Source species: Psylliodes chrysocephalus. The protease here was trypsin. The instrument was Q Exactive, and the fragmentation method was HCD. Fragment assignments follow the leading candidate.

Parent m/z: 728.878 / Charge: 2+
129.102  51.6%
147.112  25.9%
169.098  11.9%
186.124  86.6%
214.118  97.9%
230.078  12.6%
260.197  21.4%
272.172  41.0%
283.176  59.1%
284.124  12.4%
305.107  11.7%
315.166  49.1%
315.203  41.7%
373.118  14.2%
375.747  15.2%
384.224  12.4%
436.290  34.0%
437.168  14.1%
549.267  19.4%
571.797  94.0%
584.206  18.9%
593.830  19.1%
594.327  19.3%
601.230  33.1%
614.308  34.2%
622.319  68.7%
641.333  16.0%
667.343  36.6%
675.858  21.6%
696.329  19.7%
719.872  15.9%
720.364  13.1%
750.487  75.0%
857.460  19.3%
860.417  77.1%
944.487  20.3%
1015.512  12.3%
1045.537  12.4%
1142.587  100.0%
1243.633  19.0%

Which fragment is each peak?
147.112 = y1 +K, 260.197 = y2 +I, 549.267 = y4 +C[+57.0215]E, 860.417 = y7 +PVD, 1045.537 = y9 +GK, 1142.587 = y10 +P, 571.797 = y10++, 1243.633 = y11 +T, 622.319 = y11++, 214.118 = b2 +NV, 315.166 = b3 +T, 129.102 = y1-H2O, 186.124 = a2, 719.872 = p-H2O++, 720.364 = p-NH3++, 283.176 = internal-PGK, 384.224 = internal-TPGK, 594.327 = internal-PGKPVD, 601.230 = internal-PVDC[+57.0215]E

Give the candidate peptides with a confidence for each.
- NVTPGKPVDC[+57.0215]EIK (high)

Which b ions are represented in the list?
b2 and b3.

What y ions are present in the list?
y1, y2, y4, y7, y9, y10 and y11.

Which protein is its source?
Aconitate hydratase, mitochondrial (PSYICH_LOCUS15597, A0A9P0GMS2), residues 737 to 749.

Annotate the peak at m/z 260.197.
m/z 260.197 is due to y2, that is, the last 2 residues (IK), charge 1+.